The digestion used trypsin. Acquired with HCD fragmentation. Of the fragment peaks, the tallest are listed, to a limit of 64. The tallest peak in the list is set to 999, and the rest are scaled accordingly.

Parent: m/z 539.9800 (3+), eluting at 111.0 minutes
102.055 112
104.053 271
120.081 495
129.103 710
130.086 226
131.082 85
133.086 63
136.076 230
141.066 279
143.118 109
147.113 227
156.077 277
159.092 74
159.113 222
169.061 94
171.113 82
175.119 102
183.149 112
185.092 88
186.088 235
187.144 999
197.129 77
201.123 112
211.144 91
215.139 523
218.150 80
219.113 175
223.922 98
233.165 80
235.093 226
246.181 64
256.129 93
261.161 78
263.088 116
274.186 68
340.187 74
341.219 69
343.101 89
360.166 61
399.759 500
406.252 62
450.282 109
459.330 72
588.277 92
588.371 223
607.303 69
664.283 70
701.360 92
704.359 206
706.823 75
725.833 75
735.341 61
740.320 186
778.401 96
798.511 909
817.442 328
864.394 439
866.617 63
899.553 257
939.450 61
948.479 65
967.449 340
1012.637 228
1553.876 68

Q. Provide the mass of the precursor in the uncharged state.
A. A neutral mass of 1616.918 Da follows from (m/z − 1.00728) × 3.

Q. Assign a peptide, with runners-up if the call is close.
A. ANTTAFLTPLEIKAK
Estimated probability: 99%

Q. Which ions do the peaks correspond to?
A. 102.055 imm E | 120.081 imm F | 129.103 y1-H2O | 130.086 y1-NH3 | 147.113 y1 | 169.061 b2-NH3 | 186.088 b2 | 201.123 y2-NH3 | 218.150 y2 | 340.187 int(PLE) | 399.759 y7 2+ | 450.282 y8 2+ | 459.330 y4 | 588.277 b6-H2O | 588.371 y5 | 701.360 b7-H2O | 798.511 y7 | 899.553 y8 | 1012.637 y9

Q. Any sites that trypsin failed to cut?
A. The peptide has 1, after K13.

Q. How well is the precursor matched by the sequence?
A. That is an error of +2.7 ppm, since the calculated m/z is 539.9785.